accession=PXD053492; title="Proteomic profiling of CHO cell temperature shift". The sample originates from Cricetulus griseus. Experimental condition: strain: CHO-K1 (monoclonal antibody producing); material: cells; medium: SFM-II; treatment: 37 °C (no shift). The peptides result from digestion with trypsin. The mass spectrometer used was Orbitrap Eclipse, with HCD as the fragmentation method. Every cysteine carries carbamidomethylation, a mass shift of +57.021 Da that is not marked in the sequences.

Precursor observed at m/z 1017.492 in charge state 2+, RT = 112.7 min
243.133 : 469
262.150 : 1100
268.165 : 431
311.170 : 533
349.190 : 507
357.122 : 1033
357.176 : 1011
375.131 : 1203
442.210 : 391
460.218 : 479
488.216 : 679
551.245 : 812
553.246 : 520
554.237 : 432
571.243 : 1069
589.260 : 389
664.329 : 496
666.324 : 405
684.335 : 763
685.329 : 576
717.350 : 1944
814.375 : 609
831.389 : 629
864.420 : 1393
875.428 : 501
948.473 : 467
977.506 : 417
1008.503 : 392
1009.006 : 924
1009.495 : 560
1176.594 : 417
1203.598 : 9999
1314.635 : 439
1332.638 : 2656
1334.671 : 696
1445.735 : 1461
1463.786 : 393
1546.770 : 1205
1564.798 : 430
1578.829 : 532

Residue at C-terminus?
Arginine (R)

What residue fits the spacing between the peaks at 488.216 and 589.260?
The match is threonine (T): gap 101.044, residue mass 101.048.

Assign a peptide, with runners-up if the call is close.
EMNLTLEPEIFPAATDSR - near certain, 99%

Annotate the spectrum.
1203.598: y11+, 1332.638: y12+, 717.350: y7+, 1445.735: y13+, 864.420: y8+, 1546.770: y14+, 375.131: b3+, 262.150: y2+, 357.122: b3-H2O+, 684.335: b6-H2O+, 488.216: b4+, 831.389: b7+, 460.218: y4-H2O+, 243.133: internal-LE, 1314.635: y12-H2O+, 977.506: y9+, 589.260: b5+

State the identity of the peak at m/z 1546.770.
m/z 1546.770 is due to y14+, that is, the last 14 residues (TLEPEIFPAATDSR), charge 1+.

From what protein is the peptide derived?
N-acyl-aliphatic-L-amino acid amidohydrolase (LOC100765707, A0A9J7FXR7), residues 338 to 355 (shared; other genes: 2).

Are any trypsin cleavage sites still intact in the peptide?
None present.

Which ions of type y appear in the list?
y2, y7, y8, y9, y11, y12, y13 and y14.